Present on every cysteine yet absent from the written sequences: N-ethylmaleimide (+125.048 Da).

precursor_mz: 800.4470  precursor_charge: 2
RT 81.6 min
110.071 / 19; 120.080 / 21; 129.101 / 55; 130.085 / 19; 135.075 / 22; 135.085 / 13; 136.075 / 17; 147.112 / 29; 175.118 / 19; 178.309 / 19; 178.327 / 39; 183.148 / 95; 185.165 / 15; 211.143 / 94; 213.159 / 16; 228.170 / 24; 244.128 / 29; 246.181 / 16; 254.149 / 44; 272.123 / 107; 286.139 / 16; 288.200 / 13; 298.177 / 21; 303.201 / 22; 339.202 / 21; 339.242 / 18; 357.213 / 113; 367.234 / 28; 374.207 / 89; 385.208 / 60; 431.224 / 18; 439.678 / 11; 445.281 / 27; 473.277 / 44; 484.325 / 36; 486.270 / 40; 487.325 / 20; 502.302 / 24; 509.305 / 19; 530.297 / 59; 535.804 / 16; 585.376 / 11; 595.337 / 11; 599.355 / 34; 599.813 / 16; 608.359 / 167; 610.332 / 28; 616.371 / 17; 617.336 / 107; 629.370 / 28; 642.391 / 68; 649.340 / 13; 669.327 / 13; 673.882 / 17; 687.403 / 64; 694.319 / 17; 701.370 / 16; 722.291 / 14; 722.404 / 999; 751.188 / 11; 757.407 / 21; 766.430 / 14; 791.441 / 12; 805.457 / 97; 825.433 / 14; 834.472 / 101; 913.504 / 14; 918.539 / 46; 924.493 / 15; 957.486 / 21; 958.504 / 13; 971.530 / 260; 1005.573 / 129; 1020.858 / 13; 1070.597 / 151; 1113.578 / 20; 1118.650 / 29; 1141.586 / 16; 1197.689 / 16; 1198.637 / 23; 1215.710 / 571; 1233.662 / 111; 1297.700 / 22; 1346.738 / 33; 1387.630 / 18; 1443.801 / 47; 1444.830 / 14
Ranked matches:
#1 GVPLYVHFAELAGVK [0.99]
Elemental formula: C77H118N18O19 | Calculated monoisotopic mass: 1598.8821 Da | Precursor mass error: -1.6 ppm | Matched intensity: 62% | Residues whose order the peaks leave open: G1-V2, L11-A12
Interpreted peaks:
722.404: y13++
971.530: y9
1070.597: y10
357.213: y4-NH3
1233.662: y11
617.336: y11++
834.472: y8
183.148: internal PL-CO
211.143: internal PL
374.207: internal PLY
687.403: y7
385.208: internal AELA
530.297: b5
129.101: a2
1443.801: y13
254.149: b3
473.277: internal VPLY
486.270: y9++
1346.738: y12
147.112: y1
610.332: internal PLYVH
367.234: b4
629.370: b6
228.170: y2-H2O
502.302: a5
303.201: y3
1297.700: b12
757.407: internal PLYVHF
120.080: F immonium
1113.578: b10
487.325: y5
110.071: H immonium
130.085: y1-NH3
339.242: a4
673.882: y12++
136.075: Y immonium
616.371: y6
535.804: y10++
246.181: y2
913.504: b8
766.430: b7
791.441: prec-H2O++

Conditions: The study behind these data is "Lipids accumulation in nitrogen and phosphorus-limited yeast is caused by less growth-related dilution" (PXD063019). The study covers Yarrowia lipolytica and Rhodotorula toruloides. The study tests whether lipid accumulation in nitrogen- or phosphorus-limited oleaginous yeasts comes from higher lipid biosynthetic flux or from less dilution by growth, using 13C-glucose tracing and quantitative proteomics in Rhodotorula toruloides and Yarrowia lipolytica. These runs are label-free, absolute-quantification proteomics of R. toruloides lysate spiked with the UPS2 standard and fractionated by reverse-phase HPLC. Enzymatic digestion was performed using trypsin. Fragmentation type: HCD.